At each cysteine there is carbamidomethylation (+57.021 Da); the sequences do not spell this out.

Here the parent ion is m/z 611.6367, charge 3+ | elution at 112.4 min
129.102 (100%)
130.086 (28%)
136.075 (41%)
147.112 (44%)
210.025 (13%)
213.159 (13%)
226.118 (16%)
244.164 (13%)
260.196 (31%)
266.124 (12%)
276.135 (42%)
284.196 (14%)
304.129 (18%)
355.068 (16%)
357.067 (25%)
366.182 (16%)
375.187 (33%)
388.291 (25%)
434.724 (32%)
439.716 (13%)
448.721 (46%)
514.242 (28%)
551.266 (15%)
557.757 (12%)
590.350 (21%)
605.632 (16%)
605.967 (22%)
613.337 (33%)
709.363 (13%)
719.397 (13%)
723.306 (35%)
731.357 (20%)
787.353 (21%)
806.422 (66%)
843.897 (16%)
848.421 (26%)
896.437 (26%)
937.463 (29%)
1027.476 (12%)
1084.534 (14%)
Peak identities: y1 +K (147.11), y2 +L (260.20), y3 +K (388.29), y5 +SD (590.35), y6 +E (719.40), y7 +S (806.42), y8 +M (937.46), y9 +F (1084.53), y14++ (848.42), b2 +HQ (266.12), b4 +RE (551.27), b4++ (276.14), b6++ +PT (375.19), b7 +F (896.44), b7++ (448.72), b8 +M (1027.48), b8++ (514.24), b9++ +S (557.76), b12++ +ESD (723.31), b13++ +K (787.35), b14++ +L (843.90), y1-H2O (129.10), y1-NH3 (130.09), b6-H2O (731.36), b6-H2O++ (366.18), b7-H2O++ (439.72), precursor-H2O+++ (605.63), precursor-H2O+++ M+1 (605.97)
Match: HQREPTFMSESDKLK
Estimated confidence: 99%
Chemical formula: C78H125N23O26S | Monoisotopic mass: 1831.8887 Da | Precursor mass error: -0.2 ppm | Intensity explained: 76% | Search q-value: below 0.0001 | Protein: Protein smoothened (smo, P91682) | Protein's organism: Drosophila melanogaster | Neutral mass: 1831.888 Da | Order not shown by the fragments: R3-E4, P5-T6, S11-D12

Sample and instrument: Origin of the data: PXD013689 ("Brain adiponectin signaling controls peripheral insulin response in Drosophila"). The material is from Drosophila melanogaster. Protein cleavage by trypsin. Mass spectrometer: Q Exactive.